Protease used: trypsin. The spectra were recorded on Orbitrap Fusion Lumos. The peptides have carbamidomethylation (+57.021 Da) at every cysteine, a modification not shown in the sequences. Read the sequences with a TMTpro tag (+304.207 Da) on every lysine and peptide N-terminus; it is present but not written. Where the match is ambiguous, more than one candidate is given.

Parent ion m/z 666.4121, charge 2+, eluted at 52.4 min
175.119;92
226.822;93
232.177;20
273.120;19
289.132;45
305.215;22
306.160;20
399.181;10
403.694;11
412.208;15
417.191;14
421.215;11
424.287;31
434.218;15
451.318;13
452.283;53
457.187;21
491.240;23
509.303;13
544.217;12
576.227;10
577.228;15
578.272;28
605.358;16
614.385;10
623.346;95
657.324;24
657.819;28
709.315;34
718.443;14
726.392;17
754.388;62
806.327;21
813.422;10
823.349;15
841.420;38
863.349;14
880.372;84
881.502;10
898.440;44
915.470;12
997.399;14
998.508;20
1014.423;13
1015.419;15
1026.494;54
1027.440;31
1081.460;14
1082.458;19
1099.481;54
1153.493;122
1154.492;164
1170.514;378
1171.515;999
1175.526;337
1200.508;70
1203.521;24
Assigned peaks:
ion	m/z
y1 +K	451.318
y2 +Y	614.385
b4	605.358
b5 +L	718.443
b6 +Y	881.502
whole tag	305.215
Sequence: GAATLYK
How sure: probable
Mods: only the fixed ones; Theoretical neutral mass: 1330.8106 Da; Precursor error: -0.7 ppm; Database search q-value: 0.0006; Measured neutral mass: 1330.810 Da; Order not shown by the fragments: G1-T4
Looks chimeric with: FGNMSGQMR, 2+, precursor 666.33. Ions: y1 175.119, y2 306.160, y3 434.218, y4 491.240, b2 509.303, y5 578.272, b3 623.346, y6 709.315, b4 754.388, y7 823.349, b5 841.420, y8 880.372, b6 898.440, b7 1026.494